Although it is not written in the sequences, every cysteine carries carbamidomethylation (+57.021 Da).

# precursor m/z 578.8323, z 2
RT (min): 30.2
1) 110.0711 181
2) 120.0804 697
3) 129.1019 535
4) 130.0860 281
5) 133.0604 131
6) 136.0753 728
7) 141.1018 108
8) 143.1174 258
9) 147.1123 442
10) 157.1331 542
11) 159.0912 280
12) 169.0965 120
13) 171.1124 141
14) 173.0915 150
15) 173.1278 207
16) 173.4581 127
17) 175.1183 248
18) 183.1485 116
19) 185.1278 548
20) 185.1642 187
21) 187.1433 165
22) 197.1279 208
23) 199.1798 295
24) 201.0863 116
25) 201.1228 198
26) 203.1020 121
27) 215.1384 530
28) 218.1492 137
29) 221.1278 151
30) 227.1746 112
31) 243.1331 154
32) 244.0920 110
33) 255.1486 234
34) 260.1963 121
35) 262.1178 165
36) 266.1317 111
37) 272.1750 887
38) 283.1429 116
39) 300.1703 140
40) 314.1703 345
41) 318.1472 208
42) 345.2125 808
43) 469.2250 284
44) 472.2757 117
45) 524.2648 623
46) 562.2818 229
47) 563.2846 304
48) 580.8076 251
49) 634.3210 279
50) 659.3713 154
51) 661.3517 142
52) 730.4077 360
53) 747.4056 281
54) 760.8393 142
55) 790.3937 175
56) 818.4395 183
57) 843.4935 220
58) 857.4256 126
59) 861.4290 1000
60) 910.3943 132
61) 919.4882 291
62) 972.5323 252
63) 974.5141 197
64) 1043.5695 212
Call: IAELANSIPTK
Assignment confidence: 99%
Other possibilities: nothing close
PTMs: none
Calculated monoisotopic mass: 1155.6499 Da
Precursor error: +0.1 ppm
Share of listed intensity explained: 27%
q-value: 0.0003
Order not shown by the fragments: N6-I8, P9-T10
Assigned peaks:
129.1019  y1-H2O
130.0860  y1-NH3
147.1123  y1
157.1331  a2
185.1278  b2
314.1703  b3
345.2125  y3
659.3713  y6
730.4077  y7
843.4935  y8
972.5323  y9
1043.5695  y10

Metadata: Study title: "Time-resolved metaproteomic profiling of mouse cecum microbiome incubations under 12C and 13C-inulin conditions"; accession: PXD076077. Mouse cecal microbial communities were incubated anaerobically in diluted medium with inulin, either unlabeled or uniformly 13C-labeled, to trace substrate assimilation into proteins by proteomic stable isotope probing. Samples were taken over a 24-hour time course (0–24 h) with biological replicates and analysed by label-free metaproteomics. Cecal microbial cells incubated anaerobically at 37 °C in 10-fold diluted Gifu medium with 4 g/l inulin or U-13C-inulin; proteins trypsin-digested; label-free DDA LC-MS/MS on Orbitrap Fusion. The digestion used trypsin. Spectra from Orbitrap Fusion, fragmentation method HCD.